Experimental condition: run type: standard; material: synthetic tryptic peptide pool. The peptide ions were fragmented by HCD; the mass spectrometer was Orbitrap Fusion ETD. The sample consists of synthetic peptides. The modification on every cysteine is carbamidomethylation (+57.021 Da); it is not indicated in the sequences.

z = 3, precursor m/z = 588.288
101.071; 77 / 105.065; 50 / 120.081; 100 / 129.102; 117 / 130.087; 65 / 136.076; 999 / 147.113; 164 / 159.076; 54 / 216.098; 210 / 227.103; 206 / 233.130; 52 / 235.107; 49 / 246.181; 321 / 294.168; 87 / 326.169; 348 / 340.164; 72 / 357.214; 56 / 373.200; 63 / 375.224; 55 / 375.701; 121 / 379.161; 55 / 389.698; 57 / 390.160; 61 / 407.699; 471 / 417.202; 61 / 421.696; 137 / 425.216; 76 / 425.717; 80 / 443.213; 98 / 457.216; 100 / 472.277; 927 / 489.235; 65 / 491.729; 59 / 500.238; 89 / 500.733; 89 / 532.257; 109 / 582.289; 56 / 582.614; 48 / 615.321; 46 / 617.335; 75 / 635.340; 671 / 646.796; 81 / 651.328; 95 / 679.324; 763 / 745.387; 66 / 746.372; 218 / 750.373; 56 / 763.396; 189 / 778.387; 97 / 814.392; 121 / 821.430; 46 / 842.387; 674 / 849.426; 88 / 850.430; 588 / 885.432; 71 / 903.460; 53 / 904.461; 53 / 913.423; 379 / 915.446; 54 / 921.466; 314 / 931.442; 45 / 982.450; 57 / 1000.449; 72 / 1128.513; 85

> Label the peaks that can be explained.
147.113 → y1
246.181 → y2
375.224 → y3
472.277 → y4
635.340 → y5
763.396 → y6
850.430 → y7
425.717 → y7 2+
921.466 → y8
532.257 → b4
679.324 → b5
340.164 → b5 2+
842.387 → b6
421.696 → b6 2+
913.423 → b7
457.216 → b7 2+
1000.449 → b8
500.733 → b8 2+
1128.513 → b9
129.102 → y1-H2O
130.087 → y1-NH3
357.214 → y3-H2O
617.335 → y5-H2O
745.387 → y6-H2O
746.372 → y6-NH3
373.200 → y6-H2O 2+
417.202 → y7-NH3 2+
903.460 → y8-H2O
615.321 → b5-CH4SO
778.387 → b6-CH4SO
849.426 → b7-CH4SO
982.450 → b8-H2O
491.729 → b8-H2O 2+
233.130 → a2
651.328 → a5
814.392 → a6
885.432 → a7
582.289 → precursor-H2O 3+
582.614 → precursor-NH3 3+
159.076 → internal AS
216.098 → internal SQ
227.103 → internal PE
235.107 → internal YA
326.169 → internal PEV
379.161 → internal SQY
390.160 → internal YPE
489.235 → internal YPEV
101.071 → immonium Q
120.081 → immonium F
136.076 → immonium Y
904.461 → y8-H2O M+1

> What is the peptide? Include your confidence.
M(+15.99)LRDFYASQYPEVK (99%)

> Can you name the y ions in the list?
y1, y2, y3, y4, y5, y6, y7 and y8.